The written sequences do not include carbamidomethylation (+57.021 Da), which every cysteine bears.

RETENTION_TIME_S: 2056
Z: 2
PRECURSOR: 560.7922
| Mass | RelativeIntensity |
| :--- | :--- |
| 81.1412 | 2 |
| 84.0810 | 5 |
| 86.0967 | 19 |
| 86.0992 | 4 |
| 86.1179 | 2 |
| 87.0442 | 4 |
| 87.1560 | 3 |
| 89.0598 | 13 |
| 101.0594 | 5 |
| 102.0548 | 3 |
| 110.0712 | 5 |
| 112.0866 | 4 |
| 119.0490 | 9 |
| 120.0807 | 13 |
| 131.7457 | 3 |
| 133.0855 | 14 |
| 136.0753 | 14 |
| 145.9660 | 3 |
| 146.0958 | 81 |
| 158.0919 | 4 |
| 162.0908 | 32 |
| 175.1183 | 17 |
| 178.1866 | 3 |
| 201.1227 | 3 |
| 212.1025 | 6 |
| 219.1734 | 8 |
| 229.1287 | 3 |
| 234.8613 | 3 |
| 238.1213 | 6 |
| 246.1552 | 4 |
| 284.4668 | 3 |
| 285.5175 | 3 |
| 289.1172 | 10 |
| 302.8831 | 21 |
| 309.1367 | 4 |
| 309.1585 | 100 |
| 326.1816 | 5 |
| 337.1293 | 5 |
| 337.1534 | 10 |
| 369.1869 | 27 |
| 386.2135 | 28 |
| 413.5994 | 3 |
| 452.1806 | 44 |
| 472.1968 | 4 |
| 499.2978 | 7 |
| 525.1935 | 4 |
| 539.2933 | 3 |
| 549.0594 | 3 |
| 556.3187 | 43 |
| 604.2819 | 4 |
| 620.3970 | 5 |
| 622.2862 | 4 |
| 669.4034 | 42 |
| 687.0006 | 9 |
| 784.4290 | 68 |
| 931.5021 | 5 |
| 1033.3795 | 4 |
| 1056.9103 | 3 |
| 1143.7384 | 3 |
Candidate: [Delta:H(2)C(2)]-YFDLGLPNR
Confidence in the match: 90%
Competing matches: none close
Modifications: an acetaldehyde adduct on the N-terminus | Precursor mass error: -1.3 ppm | Explained intensity: 64% | Bonds covered: 7 of 8 | Protein match: Isocitrate dehydrogenase [NADP], mitochondrial (Idh2, P54071) | Protein positions: 81-89 | Taxon: Mus musculus | Observed mass: 1119.570 Da
What each peak is: immonium L/I at 86.0967 | immonium R-NH3 at 112.0866 | immonium F at 120.0807 | immonium Y at 136.0753 | y1-NH3 at 158.0919 | a1 at 162.0908 | y1 at 175.1183 | internal-PN at 212.1025 | a2 at 309.1585 | b2 at 337.1534 | y3-NH3 at 369.1869 | y3 at 386.2135 | b3 at 452.1806 | y4 at 499.2978 | y5-NH3 at 539.2933 | y5 at 556.3187 | b5 at 622.2862 | y6 at 669.4034 | y7 at 784.4290 | y8 at 931.5021

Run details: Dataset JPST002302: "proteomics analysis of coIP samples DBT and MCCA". Sample source (organism): Mus musculus. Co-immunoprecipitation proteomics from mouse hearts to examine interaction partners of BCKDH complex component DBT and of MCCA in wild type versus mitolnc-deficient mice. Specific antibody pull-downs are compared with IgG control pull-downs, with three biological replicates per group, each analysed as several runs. Sample details: genotype: wild type; treatment: anti-MCCA antibody pull-down. The digesting enzyme was trypsin. Instrument and fragmentation method: Q Exactive, HCD.